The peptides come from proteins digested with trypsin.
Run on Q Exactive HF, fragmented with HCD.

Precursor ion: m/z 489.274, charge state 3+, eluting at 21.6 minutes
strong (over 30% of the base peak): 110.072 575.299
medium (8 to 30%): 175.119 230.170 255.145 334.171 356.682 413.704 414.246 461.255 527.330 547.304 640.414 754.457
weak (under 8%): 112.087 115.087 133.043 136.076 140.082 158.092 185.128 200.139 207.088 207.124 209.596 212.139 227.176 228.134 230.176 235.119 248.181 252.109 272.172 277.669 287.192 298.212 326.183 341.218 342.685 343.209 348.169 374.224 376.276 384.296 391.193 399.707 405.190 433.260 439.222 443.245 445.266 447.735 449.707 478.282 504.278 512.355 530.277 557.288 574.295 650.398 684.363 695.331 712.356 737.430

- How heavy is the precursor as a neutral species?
  1464.800 Da, i.e. (m/z − 1.00728) × 3.

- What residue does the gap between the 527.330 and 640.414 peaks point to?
  The step is 113.084; leucine or isoleucine (L/I) has residue mass 113.084 and matches it.

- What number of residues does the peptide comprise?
  12 residues in total.

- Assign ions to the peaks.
  immonium H (110.072); immonium R-NH3 (112.087); y1-NH3 (158.092); y1 (175.119); int(LA) (185.128); int(NL-CO) (200.139); int(LL) (227.176); int(NL) (228.134); intact tag (230.170); int(NH) (252.109); y2-NH3 (255.145); y2 (272.172); b1 (287.192); int(LLA) (298.212); y3-NH3 (326.183); int(NLL) (341.218); y3 (343.209); b5-NH3++ (348.169); b5++ (356.682); b2 (374.224); b6-NH3++ (405.190); b6++ (413.704); y4 (414.246); a3 (433.260); b3-H2O (443.245); b3 (461.255); y5 (527.330); a4 (547.304); b4-H2O (557.288); b4 (575.299); y6 (640.414); a5 (684.363); b5-NH3 (695.331); b5 (712.356); y7-NH3 (737.430); y7 (754.457)

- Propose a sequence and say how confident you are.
  (+229.16)-GSSNHNLLAAPR
Estimated confidence: 0.99

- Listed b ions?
  b1, b2, b3, b4, b5 and b6.

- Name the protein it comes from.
  Conserved oligomeric Golgi complex subunit 7 (COG7, P83436), residues 557 to 568.

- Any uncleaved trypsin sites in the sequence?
  Missed sites: 0.